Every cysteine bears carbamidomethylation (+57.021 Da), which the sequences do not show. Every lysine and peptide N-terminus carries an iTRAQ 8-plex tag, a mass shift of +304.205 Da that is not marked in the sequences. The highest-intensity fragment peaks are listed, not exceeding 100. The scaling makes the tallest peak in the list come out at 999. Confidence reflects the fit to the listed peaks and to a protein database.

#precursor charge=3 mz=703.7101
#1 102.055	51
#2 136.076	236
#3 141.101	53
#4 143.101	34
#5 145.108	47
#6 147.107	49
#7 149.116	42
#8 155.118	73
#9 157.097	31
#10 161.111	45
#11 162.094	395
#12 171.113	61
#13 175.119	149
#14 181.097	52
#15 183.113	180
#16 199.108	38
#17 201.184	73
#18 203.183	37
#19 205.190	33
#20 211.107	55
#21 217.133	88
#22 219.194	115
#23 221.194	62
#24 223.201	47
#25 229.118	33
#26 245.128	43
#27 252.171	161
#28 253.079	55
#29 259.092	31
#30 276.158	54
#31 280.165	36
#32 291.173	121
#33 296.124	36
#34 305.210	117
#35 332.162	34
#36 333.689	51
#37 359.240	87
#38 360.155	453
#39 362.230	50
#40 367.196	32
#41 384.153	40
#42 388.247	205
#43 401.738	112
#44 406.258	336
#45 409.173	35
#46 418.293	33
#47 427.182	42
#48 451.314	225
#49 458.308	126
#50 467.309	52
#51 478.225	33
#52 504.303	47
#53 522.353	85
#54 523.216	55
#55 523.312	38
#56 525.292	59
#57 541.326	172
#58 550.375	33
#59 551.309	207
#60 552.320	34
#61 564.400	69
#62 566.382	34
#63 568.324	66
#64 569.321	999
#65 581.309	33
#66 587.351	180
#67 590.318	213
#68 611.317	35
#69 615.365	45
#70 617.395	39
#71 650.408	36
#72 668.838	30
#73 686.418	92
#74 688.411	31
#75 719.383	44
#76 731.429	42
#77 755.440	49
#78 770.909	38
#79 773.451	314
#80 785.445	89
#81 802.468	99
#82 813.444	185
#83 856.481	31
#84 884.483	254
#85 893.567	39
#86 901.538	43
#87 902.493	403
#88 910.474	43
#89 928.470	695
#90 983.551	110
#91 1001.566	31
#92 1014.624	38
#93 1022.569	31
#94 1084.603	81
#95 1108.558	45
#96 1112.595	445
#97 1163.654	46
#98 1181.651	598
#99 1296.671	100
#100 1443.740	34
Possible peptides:
1. TYPFDPTVESVQ(-17.03)VALR: leaning, 75%
Observed mass: 2108.108 Da
Peaks accounted for:
immonium E: 102.055
immonium Y: 136.076
int. VA: 171.113
y1: 175.119
int. PT-H2O: 181.097
int. VQ(-17.03)-CO: 183.113
int. PT: 199.108
int. VQ(-17.03): 211.107
int. PF-CO: 217.133
int. VE: 229.118
int. PF: 245.128
whole tag: 305.210
y3: 359.240
int. PFD: 360.155
b1: 406.258
int. ESVQ(-17.03): 427.182
y4: 458.308
int. YPFD: 523.216
a2: 541.326
b2-H2O: 551.309
b2: 569.321
y7: 755.440
y14^2: 770.909
a4: 785.445
b4: 813.444
y8: 884.483
b5: 928.470
y9: 983.551
y10: 1084.603
b7-H2O: 1108.558
y11: 1181.651
y12: 1296.671
y13: 1443.740

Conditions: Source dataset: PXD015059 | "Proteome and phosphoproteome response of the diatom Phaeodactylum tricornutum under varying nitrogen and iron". Origin (species): Phaeodactylum tricornutum. Sample conditions: material: cells. Proteolysis: trypsin. Acquisition was done on LTQ Orbitrap Velos.